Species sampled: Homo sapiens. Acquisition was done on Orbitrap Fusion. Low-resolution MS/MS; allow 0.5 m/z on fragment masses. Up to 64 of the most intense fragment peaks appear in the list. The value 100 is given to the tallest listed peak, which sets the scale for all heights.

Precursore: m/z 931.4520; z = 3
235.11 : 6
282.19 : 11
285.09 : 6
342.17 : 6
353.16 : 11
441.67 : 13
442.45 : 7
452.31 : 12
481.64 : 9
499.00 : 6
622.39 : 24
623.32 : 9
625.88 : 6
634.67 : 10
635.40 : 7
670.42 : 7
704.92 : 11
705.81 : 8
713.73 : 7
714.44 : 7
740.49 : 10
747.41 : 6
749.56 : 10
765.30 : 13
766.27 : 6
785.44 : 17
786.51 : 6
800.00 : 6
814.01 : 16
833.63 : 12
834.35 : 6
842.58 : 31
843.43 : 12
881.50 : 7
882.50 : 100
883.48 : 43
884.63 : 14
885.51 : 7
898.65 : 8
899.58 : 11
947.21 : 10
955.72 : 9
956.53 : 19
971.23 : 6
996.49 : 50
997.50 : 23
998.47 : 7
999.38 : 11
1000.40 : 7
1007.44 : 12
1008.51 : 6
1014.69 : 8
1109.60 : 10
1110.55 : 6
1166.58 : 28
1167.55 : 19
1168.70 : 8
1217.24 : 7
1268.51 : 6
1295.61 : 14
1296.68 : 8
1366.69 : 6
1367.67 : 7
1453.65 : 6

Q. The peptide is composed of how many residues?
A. Residues: 29.

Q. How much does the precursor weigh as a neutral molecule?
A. A neutral mass of 2791.334 Da follows from (m/z − 1.00728) × 3.

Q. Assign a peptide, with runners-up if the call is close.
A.
#1 TGSGGPGNHPHGPDASAEGLNPYGLVAPR[Label:13C(6)15N(4)], 0.99

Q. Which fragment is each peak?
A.
y2 +PR[Label:13C(6)15N(4)]	282.19
y3 +A	353.16
y4 +V	452.31
y6 +GL	622.39
y7 +Y	785.44
y8 +P	882.50
y9 +N	996.49
y10 +L	1109.60
y11 +G	1166.58
y13 +AE	1366.69
y14 +S	1453.65
y20^2+	1014.69
y24^2+	1217.24
b9	765.30
b11 +PH	999.38
b14 +GPD	1268.51
b14^2+	634.67
b15^2+ +A	670.42
b16^2+ +S	713.73
b17^2+ +A	749.56
b18^2+ +E	814.01
b19^2+ +G	842.58
b21^2+ +LN	955.72
b4-18	285.09
b5-18	342.17
b9-18	747.41
b14-18^2+	625.88
b16-18^2+	704.92
b17-18^2+	740.49
y12 or b28-18^2+	1295.61
y6 iso1	623.32
b9 iso1	766.27
y7 iso1	786.51
y8 iso1	883.48
y9 iso1	997.50
b11 iso1	1000.40
y10 iso1	1110.55
y11 iso1	1167.55